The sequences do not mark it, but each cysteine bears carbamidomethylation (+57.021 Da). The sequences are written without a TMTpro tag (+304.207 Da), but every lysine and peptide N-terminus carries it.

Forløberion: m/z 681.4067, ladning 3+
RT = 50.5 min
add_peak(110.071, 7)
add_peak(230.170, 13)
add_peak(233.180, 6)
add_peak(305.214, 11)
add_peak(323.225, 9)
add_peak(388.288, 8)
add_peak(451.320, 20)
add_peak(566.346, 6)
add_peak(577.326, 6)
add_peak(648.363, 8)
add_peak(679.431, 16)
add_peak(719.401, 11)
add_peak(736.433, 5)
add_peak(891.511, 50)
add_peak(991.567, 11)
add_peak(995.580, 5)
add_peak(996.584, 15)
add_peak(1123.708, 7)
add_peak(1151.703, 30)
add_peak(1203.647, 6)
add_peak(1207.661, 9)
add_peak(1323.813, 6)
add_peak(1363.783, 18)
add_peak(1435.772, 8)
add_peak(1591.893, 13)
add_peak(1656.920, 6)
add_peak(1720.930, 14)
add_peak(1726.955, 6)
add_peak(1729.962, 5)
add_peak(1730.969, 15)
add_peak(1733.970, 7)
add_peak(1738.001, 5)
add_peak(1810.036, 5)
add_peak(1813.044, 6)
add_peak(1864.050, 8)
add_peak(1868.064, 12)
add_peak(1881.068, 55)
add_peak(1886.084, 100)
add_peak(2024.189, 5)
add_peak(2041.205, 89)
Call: SANAAKPDLDK [99%]
Chemical formula: C71[13C]21H155N17[15N]6O27 | Calculated mass: 2041.1989 Da | Error: -0.3 ppm | Explained intensity: 32% | Cleavages seen: 7 of 10 | Stretches of unproven order: S1-N3, P7-D8
Fragment annotation: 451.320: y1, 566.346: y2, 679.431: y3, 891.511: y5, 1323.813: y6, 577.326: b3, 648.363: b4, 719.401: b5, 1151.703: b6, 1363.783: b8, 1591.893: b10, 1123.708: a6, 305.214: intact tag

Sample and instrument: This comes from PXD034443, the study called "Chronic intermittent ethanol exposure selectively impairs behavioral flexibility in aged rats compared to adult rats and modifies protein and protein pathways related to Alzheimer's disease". The sample analysed here came from Rattus norvegicus. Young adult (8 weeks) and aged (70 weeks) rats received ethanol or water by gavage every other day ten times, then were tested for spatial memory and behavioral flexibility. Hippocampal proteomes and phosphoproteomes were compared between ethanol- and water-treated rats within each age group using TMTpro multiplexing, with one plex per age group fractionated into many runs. Recorded for this sample: material: hippocampus; time: young adult (8 weeks old at start); tmt mix: ethanol gavage and water gavage rats; fraction: 5. The digesting enzyme was trypsin. Data were collected on Q Exactive HF.